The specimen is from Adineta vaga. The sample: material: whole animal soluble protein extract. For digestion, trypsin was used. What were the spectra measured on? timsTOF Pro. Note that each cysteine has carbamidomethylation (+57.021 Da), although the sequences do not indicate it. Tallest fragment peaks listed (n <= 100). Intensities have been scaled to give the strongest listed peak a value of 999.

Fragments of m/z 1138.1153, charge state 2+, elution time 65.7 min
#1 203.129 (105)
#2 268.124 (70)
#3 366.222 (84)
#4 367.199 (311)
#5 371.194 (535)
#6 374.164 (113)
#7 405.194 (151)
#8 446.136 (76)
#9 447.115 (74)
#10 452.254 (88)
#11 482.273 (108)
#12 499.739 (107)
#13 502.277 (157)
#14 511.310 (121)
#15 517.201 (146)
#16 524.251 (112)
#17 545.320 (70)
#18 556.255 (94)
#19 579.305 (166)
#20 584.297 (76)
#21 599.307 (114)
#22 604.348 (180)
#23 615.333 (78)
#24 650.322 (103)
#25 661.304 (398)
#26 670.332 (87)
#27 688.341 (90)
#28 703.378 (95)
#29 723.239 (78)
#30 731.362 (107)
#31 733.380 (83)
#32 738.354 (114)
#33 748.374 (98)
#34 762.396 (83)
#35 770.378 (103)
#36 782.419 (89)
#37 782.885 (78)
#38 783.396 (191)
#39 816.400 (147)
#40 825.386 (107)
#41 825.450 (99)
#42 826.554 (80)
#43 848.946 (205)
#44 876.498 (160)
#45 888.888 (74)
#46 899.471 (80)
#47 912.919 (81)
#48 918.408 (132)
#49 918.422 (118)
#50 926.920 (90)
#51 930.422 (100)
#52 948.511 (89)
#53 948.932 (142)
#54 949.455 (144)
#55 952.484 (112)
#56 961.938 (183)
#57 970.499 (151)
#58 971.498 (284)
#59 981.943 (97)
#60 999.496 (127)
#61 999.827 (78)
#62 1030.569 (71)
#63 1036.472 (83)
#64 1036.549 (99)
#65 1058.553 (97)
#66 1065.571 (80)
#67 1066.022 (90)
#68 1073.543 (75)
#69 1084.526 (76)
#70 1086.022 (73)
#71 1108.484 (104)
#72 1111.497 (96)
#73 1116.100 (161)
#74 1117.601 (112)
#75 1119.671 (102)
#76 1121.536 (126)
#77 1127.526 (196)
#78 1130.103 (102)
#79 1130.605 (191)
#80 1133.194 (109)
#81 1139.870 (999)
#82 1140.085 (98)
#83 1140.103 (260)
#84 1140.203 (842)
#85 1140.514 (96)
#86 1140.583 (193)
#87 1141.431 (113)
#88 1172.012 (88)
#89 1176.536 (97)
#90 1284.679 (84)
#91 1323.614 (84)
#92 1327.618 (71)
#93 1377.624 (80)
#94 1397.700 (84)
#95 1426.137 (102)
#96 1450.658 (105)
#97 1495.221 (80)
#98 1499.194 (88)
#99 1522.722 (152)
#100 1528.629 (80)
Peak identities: 661.304 b6, 367.199 y3, 848.946 b17++, 876.498 y17++, 999.496 b10, 524.251 b5, 1036.549 b20++, 748.374 b15-NH3++, 1284.679 b13
Proposed sequence: TLGHDHPAVAATLNNLAVLYGK
Match confidence: fairly high
Could also be: n/a
Monoisotopic mass: 2274.2121 Da
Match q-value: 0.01
Order taken from the database: T1-D5, P7-A10, A11-L13, N14-A17, V18-L19, G21-K22